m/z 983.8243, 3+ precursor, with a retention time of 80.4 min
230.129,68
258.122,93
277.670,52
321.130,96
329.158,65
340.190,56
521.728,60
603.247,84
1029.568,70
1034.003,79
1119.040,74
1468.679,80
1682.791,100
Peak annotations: y13 at 1468.68, y15 at 1682.79, y19^2 at 1034.00, y21^2 at 1119.04, b2 at 258.12, b3 at 329.16, a2 at 230.13
Best match: WAAEALAGLAEAIDVDQTHSLADESPLR (confidence 60%)
Neutral mass: 2948.451 Da

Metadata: The sample was obtained from Saccharomyces cerevisiae. Experimental condition: strain: BY4741; material: cells; genotype: NAT3-protein A tagged; treatment: bait Nat3p (NatB); extract: IgG affinity purification of translating ribosomes (sel-TRAP). The proteins were cleaved with trypsin. The measurements used Q Exactive as the mass spectrometer and HCD for fragmentation.